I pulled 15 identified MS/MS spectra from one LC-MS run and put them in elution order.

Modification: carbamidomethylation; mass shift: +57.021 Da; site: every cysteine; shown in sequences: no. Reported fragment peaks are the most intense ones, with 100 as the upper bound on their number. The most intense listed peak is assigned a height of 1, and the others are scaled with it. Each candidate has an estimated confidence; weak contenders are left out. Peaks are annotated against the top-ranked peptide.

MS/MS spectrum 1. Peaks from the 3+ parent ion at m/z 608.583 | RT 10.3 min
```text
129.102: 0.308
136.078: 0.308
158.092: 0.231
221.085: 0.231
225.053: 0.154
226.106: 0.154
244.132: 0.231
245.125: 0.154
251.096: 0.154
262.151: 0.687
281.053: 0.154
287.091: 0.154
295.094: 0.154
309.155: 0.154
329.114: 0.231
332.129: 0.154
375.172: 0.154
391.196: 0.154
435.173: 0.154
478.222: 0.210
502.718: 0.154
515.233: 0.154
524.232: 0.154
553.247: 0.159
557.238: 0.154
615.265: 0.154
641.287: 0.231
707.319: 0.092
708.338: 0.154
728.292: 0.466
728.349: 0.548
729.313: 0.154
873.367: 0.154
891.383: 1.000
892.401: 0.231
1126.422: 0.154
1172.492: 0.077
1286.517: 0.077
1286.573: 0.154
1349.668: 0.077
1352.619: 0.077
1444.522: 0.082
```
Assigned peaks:
y2: 262.15
y3: 391.20
y4: 478.22
y5: 641.29
y7: 891.38
y10: 1172.49
y11: 1286.52
b2: 244.13
y1-NH3: 158.09
y2-NH3: 245.13
y7-H2O: 873.37
imm Y: 136.08
Candidates:
- DKM[+15.9949]M[+15.9949]NGSHYSYSESR - 99%
Monoisotopic mass: 1822.7250 Da

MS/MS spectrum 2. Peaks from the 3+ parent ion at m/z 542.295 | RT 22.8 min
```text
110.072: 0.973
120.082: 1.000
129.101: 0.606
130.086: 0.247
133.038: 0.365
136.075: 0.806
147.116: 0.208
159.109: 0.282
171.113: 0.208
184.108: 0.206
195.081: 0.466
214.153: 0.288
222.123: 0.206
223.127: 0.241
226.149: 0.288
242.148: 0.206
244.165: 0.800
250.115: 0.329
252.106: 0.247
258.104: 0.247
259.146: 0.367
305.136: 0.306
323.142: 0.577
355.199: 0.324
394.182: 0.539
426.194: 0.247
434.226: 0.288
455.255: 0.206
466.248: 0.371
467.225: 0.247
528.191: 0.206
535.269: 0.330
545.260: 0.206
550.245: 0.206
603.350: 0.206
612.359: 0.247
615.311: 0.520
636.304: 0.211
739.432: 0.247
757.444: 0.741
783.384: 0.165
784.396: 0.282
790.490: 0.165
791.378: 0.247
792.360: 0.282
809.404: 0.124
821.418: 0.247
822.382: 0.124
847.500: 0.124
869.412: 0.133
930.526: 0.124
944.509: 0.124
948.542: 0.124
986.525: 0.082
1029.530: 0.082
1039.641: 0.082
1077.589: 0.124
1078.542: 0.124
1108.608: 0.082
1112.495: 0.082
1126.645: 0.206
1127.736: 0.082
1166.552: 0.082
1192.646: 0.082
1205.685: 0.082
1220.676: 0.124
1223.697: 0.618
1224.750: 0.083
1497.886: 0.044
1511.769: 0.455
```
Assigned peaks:
y4: 434.23
y7: 757.44
y11: 1126.65
y12: 1223.70
y12++: 612.36
y15: 1511.77
b2: 171.11
b3: 242.15
y1-H2O: 129.10
y1-NH3: 130.09
y7-H2O: 739.43
y12-H2O: 1205.69
y12-H2O++: 603.35
a3: 214.15
Candidates:
- IGACPSGPKPLLGTEK - 90%
Monoisotopic mass: 1623.8654 Da

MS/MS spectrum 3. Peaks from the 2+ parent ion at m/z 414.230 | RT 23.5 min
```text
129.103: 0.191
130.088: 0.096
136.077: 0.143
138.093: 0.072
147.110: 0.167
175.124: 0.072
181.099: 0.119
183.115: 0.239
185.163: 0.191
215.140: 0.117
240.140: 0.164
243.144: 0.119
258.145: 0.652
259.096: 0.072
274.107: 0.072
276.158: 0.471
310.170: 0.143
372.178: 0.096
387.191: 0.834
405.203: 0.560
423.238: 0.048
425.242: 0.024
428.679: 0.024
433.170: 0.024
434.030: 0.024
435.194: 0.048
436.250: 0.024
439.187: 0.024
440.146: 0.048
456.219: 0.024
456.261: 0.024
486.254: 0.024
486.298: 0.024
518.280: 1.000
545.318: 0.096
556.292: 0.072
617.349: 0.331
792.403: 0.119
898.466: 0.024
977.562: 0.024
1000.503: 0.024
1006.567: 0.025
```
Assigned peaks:
y1: 147.11
y2: 276.16
y3: 405.20
y4: 518.28
y5: 617.35
b3: 310.17
y1-H2O: 129.10
y1-NH3: 130.09
y2-H2O: 258.15
y3-H2O: 387.19
a2: 183.12
int. IEE: 372.18
Candidates:
- [-17.0265]-QVVIEEK - 99%
Monoisotopic mass: 826.4436 Da

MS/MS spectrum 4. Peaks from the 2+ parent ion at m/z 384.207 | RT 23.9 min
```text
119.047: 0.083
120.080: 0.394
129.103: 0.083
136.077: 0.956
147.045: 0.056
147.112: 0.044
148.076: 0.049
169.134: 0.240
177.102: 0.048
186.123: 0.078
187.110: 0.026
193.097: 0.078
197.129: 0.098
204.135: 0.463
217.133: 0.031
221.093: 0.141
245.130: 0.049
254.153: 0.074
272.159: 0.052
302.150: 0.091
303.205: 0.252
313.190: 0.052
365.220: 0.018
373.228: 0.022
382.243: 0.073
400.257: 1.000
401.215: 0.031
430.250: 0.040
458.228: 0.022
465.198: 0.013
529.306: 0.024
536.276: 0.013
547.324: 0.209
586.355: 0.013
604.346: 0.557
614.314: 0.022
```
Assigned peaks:
y1: 147.11
y2: 204.14
y3: 303.21
y4: 400.26
y5: 547.32
y6: 604.35
b2: 221.09
y1-H2O: 129.10
y2-H2O: 186.12
y2-NH3: 187.11
a2: 193.10
int. PV-CO: 169.13
int. PV: 197.13
int. FP-CO: 217.13
int. FP: 245.13
int. PVG: 254.15
int. GFP: 302.15
imm F: 120.08
imm Y: 136.08
Candidates:
- YGFPVGK - 99%
Monoisotopic mass: 766.4014 Da

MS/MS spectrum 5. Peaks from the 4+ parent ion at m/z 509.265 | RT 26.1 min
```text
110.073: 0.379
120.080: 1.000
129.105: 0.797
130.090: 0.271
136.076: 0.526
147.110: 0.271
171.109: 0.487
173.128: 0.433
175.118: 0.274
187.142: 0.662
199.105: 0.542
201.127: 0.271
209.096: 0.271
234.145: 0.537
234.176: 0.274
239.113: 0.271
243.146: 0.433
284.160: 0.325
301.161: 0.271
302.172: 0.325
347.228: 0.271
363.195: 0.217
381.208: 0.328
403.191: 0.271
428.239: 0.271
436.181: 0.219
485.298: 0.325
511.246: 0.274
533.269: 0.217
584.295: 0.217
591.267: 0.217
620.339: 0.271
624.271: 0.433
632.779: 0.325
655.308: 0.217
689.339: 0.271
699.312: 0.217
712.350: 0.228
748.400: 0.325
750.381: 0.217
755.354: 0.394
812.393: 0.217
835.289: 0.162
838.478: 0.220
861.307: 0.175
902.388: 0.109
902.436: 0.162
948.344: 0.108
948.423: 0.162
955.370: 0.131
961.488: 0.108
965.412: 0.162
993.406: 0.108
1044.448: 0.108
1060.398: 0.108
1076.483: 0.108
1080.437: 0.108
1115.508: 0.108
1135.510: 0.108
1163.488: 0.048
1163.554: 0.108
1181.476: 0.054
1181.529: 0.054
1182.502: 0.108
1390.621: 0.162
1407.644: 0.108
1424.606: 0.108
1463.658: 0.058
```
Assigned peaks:
y1: 147.11
y2: 234.15
y3: 347.23
y6: 748.40
y10: 1181.53
y10++: 591.27
y11++: 655.31
y14++: 812.39
b13++: 712.35
y8-NH3: 948.42
imm H: 110.07
imm Y: 136.08
Candidates:
- VPTISINKTDGCHTYLSK - 90%
Monoisotopic mass: 2033.0252 Da

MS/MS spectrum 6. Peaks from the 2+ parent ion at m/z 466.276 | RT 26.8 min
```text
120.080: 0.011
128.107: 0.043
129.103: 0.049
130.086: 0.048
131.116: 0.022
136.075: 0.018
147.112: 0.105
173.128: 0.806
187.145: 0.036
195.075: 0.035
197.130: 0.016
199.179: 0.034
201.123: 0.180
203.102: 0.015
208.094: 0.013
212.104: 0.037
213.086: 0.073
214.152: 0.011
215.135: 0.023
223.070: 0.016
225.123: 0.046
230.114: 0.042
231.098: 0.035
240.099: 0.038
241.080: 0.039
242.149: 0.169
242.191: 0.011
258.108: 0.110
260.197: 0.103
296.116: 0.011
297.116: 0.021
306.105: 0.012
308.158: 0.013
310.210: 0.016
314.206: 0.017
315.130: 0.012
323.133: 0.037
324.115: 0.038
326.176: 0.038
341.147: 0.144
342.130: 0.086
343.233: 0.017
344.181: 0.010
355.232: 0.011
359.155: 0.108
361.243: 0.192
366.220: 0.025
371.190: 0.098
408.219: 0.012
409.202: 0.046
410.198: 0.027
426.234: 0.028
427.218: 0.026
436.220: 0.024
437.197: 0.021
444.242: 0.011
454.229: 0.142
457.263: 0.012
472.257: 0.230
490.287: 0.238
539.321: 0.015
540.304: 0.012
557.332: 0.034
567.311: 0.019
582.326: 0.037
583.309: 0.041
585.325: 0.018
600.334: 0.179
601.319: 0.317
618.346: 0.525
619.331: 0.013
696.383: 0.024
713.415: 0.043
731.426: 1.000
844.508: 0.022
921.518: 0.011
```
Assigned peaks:
y1: 147.11
y2: 260.20
y3: 361.24
y4: 490.29
y5: 618.35
y6: 731.43
y6++: 366.22
y7: 844.51
b2: 201.12
b3: 314.21
y1-H2O: 129.10
y1-NH3: 130.09
y3-H2O: 343.23
y5-H2O: 600.33
y5-NH3: 601.32
y6-H2O: 713.42
a2: 173.13
p-H2O++: 457.26
int. ET-CO: 203.10
int. ET-H2O: 213.09
int. IQ-CO: 214.15
int. QE-CO: 230.11
int. ET: 231.10
int. QE-H2O: 240.10
int. IQ: 242.15
int. QE: 258.11
int. QET-H2O: 341.15
int. ETL: 344.18
int. LIQ: 355.23
int. QET: 359.16
int. IQE: 371.19
Candidates:
- SLIQETLK - 99%
Monoisotopic mass: 930.5386 Da

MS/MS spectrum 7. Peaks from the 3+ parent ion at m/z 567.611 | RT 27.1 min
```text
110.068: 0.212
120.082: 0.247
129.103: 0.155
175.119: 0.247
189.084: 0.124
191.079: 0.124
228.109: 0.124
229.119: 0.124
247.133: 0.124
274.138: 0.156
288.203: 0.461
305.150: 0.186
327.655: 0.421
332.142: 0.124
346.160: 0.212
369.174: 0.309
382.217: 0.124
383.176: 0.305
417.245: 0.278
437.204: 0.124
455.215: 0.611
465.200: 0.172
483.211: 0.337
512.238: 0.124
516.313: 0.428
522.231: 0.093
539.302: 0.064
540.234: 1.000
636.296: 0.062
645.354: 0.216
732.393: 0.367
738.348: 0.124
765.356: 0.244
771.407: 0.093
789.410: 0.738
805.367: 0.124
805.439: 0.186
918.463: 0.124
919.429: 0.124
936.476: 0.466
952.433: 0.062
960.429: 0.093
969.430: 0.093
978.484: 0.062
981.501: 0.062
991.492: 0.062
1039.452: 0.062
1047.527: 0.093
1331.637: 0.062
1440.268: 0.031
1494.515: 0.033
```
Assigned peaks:
y1: 175.12
y2: 288.20
y3: 417.25
y4: 516.31
y5: 645.35
y6: 732.39
y7: 789.41
y8: 936.48
b4: 483.21
b5: 540.23
b7++: 383.18
b9: 969.43
y7-H2O: 771.41
y8-H2O: 918.46
y13-NH3++: 738.35
b2-H2O: 191.08
b4-H2O: 465.20
b10-NH3: 1039.45
a4: 455.22
a5: 512.24
int. EV: 229.12
imm F: 120.08
Candidates:
- [-17.0265]-QPHHGPQFGSEVELR - 99%
Monoisotopic mass: 1699.8067 Da

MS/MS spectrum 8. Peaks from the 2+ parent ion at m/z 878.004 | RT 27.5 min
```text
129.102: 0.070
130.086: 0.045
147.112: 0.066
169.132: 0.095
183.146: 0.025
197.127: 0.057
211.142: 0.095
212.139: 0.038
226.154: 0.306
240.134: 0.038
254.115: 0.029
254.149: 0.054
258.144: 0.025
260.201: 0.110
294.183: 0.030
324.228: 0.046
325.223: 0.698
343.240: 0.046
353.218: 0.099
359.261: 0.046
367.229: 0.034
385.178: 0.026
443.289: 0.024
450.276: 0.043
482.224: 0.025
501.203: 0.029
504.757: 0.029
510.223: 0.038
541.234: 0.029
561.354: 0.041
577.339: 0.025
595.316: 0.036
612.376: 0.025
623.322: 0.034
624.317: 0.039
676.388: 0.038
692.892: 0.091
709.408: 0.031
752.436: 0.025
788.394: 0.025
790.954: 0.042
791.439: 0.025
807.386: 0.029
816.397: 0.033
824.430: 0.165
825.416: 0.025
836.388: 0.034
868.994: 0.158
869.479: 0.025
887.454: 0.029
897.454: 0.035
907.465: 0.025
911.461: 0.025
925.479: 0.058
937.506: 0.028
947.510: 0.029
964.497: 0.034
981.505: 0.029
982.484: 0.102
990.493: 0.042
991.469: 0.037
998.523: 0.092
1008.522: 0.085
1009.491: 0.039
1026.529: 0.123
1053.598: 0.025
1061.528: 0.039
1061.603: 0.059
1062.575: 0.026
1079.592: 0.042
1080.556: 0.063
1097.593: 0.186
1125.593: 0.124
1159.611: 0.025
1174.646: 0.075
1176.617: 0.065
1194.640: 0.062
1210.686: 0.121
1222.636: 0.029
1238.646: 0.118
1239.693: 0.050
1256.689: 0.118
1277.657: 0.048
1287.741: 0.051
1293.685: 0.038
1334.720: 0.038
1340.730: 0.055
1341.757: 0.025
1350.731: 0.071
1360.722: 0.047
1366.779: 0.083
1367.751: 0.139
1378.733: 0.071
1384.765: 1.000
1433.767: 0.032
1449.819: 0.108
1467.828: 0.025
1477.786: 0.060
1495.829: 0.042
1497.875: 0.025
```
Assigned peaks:
y1: 147.11
y2: 260.20
y3: 359.26
y5: 561.35
y6: 676.39
y8: 947.51
y10: 1174.65
y11: 1287.74
y12: 1384.77
y12++: 692.89
y13: 1497.88
b3: 258.14
b11: 1194.64
b14: 1495.83
y1-NH3: 130.09
y4-NH3: 443.29
y12-H2O: 1366.78
y12-NH3: 1367.75
y14-H2O++: 790.95
y14-NH3++: 791.44
b3-H2O: 240.13
b4-H2O: 353.22
b5-H2O: 450.28
b10-H2O: 1061.60
b10-NH3: 1062.58
b11-H2O: 1176.62
b13-H2O: 1378.73
b14-H2O: 1477.79
a2: 129.10
p-H2O++: 868.99
p-NH3++: 869.48
int. IPI: 324.23
int. NRDD: 501.20
Candidates:
- VGTIPIINRDDTTVIK - 99%
Monoisotopic mass: 1753.9938 Da

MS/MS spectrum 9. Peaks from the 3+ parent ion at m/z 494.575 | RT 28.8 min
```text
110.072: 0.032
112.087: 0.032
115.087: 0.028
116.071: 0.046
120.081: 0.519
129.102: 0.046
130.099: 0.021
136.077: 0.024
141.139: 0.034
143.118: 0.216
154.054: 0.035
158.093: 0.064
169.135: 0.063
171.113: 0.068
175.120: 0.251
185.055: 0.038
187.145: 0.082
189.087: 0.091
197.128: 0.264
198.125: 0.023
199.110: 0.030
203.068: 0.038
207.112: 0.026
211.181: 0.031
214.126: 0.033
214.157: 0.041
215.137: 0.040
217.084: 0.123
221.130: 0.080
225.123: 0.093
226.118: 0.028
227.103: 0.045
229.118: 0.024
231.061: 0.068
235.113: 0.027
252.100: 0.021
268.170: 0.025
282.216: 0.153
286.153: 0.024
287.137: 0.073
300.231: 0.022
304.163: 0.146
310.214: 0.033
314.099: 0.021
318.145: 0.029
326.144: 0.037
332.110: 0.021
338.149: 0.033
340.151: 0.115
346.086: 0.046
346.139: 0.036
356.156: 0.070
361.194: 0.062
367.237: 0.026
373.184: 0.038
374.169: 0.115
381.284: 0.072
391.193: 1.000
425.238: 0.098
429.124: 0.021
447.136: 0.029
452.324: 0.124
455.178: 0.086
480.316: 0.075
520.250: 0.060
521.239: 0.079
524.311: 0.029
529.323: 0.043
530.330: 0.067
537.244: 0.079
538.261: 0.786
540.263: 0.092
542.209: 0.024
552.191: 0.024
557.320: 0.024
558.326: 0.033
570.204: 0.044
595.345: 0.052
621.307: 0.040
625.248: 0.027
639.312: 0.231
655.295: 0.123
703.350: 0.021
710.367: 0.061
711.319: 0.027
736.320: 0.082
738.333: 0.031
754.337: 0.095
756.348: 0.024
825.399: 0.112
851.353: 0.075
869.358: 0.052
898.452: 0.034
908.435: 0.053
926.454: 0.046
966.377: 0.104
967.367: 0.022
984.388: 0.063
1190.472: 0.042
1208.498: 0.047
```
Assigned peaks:
y1: 175.12
y2: 304.16
y3: 391.19
y4: 538.26
y5: 639.31
y6: 754.34
y7: 869.36
y8: 984.39
b2: 171.11
y1-NH3: 158.09
y2-H2O: 286.15
y2-NH3: 287.14
y3-H2O: 373.18
y3-NH3: 374.17
y4-H2O: 520.25
y4-NH3: 521.24
y5-H2O: 621.31
y6-H2O: 736.32
y7-H2O: 851.35
y8-H2O: 966.38
y8-NH3: 967.37
b4-H2O: 367.24
b5-H2O: 480.32
b6-H2O: 595.35
b7-H2O: 710.37
b8-H2O: 825.40
b9-H2O: 926.45
a2: 143.12
int. LT-CO: 187.15
int. DT-CO: 189.09
int. LT-H2O: 197.13
int. DD-CO: 203.07
int. LT: 215.14
int. DT: 217.08
int. LD: 229.12
int. DD: 231.06
int. DDT-H2O: 314.10
int. DDT: 332.11
int. DDD: 346.09
int. DDDT: 447.14
imm R-NH3: 112.09
imm F: 120.08
Candidates:
- AVLTLDDDTFSER - 99%
Monoisotopic mass: 1480.7046 Da

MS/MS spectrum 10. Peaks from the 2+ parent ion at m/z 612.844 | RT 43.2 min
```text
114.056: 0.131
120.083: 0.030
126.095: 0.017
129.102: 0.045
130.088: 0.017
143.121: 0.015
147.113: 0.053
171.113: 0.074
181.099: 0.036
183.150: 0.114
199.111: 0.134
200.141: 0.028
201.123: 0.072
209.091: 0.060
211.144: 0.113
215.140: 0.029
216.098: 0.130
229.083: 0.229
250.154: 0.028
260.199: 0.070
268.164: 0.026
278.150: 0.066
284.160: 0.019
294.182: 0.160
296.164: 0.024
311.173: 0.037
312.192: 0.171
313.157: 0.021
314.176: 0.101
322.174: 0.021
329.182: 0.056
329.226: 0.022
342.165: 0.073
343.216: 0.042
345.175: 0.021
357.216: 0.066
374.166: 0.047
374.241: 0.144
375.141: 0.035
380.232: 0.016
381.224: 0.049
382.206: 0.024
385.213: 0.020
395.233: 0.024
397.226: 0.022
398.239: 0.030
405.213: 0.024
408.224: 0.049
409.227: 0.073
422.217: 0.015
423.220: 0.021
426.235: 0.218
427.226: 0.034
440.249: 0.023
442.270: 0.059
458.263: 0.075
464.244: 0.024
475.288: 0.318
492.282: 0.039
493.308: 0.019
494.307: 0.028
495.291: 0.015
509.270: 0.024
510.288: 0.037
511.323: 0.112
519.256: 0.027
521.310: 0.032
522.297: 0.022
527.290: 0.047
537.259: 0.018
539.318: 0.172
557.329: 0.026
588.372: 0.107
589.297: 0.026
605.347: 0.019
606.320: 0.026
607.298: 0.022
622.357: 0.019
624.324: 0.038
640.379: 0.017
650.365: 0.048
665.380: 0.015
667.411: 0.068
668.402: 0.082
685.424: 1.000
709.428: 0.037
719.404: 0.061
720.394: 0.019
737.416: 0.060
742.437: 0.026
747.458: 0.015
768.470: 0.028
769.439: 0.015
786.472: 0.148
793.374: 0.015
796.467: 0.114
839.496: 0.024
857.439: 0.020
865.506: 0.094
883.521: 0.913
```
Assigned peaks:
y1: 147.11
y2: 260.20
y3: 374.24
y4: 475.29
y5: 588.37
y6: 685.42
y6++: 343.22
y7: 786.47
y8: 883.52
y8++: 442.27
b1: 114.06
b2: 229.08
b3: 342.17
y1-H2O: 129.10
y1-NH3: 130.09
y3-NH3: 357.22
y4-NH3: 458.26
y6-H2O: 667.41
y6-NH3: 668.40
y7-H2O: 768.47
y7-NH3: 769.44
y8-H2O: 865.51
a3: 314.18
int. LP-CO: 183.15
int. LP: 211.14
int. LT: 215.14
int. TN: 216.10
int. LPT-H2O: 294.18
int. LTN-H2O: 311.17
int. LPT: 312.19
int. LTN: 329.18
int. PLTN: 426.24
int. PLTNL: 539.32
Candidates:
- [+42.0106]-ADLPTPLTNLK - 99%
Monoisotopic mass: 1223.6762 Da

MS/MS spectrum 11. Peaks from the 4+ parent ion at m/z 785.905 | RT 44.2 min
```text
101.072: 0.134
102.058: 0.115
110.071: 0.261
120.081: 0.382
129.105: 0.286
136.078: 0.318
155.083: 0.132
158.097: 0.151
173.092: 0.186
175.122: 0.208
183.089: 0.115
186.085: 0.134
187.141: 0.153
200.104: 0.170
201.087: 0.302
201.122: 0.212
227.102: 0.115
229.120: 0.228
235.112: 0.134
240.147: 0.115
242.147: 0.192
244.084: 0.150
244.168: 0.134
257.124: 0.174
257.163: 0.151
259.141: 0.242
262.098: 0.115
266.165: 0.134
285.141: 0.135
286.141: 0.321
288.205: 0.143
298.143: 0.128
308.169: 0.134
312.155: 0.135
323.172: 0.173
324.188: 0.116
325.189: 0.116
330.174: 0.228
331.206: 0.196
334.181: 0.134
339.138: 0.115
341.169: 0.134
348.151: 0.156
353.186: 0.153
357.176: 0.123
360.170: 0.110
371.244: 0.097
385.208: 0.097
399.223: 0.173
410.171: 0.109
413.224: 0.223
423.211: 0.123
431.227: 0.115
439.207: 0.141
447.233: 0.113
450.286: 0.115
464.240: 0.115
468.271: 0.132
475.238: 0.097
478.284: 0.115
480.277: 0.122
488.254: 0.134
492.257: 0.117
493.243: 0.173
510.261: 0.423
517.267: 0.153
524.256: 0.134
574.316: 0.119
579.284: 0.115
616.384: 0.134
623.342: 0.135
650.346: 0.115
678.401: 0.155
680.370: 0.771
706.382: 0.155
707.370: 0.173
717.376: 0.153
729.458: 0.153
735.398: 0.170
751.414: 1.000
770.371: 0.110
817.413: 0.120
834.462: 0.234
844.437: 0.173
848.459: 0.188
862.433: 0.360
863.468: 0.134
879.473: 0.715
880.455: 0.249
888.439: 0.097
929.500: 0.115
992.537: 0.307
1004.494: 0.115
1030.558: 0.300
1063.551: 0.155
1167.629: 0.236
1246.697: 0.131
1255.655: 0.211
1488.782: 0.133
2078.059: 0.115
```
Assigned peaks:
y1: 175.12
y4: 510.26
y5: 623.34
y6: 680.37
y7: 751.41
y8: 879.47
y9: 992.54
b2: 229.12
b3: 286.14
b4: 399.22
b7: 706.38
b12: 1246.70
b14: 1488.78
b20: 2078.06
y2-NH3: 259.14
y3-NH3: 330.17
y4-H2O: 492.26
y4-NH3: 493.24
y8-NH3: 862.43
y8-H2O++: 431.23
a2: 201.12
int. QAG: 257.12
int. PDV: 312.16
int. EAAI: 385.21
imm Q: 101.07
imm H: 110.07
imm Y: 136.08
Candidates:
- VEGLLGHKPDVTIECTGAEAAIQAGIYATR - 90%
Monoisotopic mass: 3139.5972 Da

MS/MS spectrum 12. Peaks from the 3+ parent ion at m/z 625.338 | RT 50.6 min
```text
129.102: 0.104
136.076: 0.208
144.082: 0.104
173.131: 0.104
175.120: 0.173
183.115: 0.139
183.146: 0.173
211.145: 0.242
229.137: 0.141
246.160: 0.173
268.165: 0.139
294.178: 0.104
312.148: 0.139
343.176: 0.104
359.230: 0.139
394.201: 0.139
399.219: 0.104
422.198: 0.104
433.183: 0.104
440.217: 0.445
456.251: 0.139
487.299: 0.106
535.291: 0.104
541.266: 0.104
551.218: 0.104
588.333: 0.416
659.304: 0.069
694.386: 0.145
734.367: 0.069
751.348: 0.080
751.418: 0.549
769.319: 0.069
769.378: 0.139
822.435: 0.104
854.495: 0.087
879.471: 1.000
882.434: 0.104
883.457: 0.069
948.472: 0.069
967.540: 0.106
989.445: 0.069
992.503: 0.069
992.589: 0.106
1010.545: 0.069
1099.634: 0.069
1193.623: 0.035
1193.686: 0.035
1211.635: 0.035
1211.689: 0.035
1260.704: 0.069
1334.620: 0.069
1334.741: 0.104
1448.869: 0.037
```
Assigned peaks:
y1: 175.12
y2: 246.16
y4: 487.30
y6: 751.42
y7: 822.44
y8: 879.47
b8: 769.38
b2-H2O: 183.12
b8-H2O: 751.35
a2: 173.13
int. PLG: 268.17
int. PLGGD: 440.22
imm Y: 136.08
Candidates:
- LSEPLGGDLLGAYTQLAR - 90%
Monoisotopic mass: 1872.9945 Da

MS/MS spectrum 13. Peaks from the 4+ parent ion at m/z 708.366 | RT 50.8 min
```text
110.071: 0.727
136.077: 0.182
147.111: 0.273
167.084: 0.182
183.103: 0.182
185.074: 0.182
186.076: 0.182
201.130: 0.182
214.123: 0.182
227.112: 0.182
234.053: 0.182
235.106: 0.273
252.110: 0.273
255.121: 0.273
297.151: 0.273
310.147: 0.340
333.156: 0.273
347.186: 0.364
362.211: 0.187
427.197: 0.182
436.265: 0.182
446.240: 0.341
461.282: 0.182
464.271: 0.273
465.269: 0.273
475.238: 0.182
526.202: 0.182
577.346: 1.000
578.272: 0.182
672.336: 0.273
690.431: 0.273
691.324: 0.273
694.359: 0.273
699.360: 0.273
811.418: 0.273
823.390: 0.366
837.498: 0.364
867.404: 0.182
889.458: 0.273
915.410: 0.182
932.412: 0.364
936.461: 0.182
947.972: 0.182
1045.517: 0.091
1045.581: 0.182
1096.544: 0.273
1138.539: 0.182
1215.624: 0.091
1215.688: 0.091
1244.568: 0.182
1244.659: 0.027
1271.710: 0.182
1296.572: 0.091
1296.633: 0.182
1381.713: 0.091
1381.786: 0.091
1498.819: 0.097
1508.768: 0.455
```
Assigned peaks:
y1: 147.11
y6: 694.36
y7: 823.39
y8: 936.46
b5: 577.35
b6: 690.43
b7: 837.50
b12: 1508.77
b13++: 811.42
b15++: 947.97
y14-NH3++: 867.40
int. ANF: 333.16
imm H: 110.07
imm Y: 136.08
Candidates:
- LVNHIIFENYHQLLCLEANFSQK - 90%
Monoisotopic mass: 2829.4272 Da

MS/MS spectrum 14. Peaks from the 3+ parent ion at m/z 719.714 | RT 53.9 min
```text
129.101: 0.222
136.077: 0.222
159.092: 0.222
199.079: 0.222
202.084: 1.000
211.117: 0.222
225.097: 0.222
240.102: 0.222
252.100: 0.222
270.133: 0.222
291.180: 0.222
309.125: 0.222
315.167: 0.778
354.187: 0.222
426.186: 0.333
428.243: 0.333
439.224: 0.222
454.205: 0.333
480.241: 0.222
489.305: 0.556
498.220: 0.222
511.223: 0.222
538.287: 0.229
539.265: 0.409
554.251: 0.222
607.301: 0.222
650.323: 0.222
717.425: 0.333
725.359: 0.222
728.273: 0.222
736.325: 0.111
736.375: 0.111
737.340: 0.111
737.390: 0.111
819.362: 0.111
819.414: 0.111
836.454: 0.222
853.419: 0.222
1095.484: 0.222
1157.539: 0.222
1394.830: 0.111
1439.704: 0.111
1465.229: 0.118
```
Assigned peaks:
y5: 489.31
y7: 717.43
y13++: 737.39
b2: 202.08
b3: 315.17
b4: 428.24
b7-NH3: 853.42
imm W: 159.09
Candidates:
- SNLIQQWLSQQNDLGVVSK - 90%
Monoisotopic mass: 2156.1226 Da

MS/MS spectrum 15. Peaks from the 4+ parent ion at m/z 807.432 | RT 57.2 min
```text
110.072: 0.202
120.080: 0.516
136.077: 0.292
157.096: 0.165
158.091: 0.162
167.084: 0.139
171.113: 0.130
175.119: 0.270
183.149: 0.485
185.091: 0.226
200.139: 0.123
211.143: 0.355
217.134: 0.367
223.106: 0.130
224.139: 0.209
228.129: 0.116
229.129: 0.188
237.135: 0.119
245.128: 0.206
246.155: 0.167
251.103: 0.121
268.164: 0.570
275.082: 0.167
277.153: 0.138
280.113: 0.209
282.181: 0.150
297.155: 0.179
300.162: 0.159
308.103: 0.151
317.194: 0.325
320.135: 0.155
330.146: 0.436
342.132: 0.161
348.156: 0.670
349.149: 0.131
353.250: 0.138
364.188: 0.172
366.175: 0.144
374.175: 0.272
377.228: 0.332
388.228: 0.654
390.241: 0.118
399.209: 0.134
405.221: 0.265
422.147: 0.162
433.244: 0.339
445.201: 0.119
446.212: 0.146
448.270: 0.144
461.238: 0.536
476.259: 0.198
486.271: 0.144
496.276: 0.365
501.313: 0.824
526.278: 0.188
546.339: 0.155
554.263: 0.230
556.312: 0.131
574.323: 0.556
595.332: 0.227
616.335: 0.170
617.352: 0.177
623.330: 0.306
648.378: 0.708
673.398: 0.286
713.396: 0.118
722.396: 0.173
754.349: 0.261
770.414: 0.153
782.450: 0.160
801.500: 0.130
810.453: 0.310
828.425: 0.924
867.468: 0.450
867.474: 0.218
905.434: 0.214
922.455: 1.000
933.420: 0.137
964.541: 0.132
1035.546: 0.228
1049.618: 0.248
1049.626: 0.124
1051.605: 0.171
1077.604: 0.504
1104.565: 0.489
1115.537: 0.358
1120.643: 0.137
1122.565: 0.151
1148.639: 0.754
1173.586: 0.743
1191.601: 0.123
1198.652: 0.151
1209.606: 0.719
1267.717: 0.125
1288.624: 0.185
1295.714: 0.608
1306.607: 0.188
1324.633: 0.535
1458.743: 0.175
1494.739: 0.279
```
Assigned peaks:
y1: 175.12
y2: 246.16
y3: 317.19
y4: 388.23
y5: 501.31
y6: 648.38
y8: 922.46
y9: 1035.55
y10: 1122.57
y11: 1209.61
y12: 1324.63
y14: 1494.74
b16++: 810.45
y1-NH3: 158.09
y2-NH3: 229.13
y3-NH3: 300.16
y8-NH3: 905.43
y10-H2O: 1104.57
y11-H2O: 1191.60
y12-H2O: 1306.61
a3: 200.14
int. GIP: 268.16
int. PLA: 282.18
int. PSY-H2O: 330.15
int. PSY: 348.16
int. SYL: 364.19
int. YLL: 390.24
int. NCF: 422.15
int. IPSY: 461.24
int. PLGLD: 496.28
int. PSYLL: 574.32
int. PSYLLV: 673.40
imm H: 110.07
imm F: 120.08
imm Y: 136.08
Candidates:
- GGIPSYLLVHGPLAFPLGLDSSLNCFLAAAR - 90%
Monoisotopic mass: 3225.7009 Da

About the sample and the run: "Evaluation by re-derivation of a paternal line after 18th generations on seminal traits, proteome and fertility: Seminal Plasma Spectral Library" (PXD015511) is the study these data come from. Sample organism: Oryctolagus cuniculus. Conditions of this sample: strain: paternal line R; material: seminal plasma; extract: 1D SDS-PAGE gel slices, in-gel trypsin digest. Proteolysis: trypsin. The instrument was TripleTOF 5600.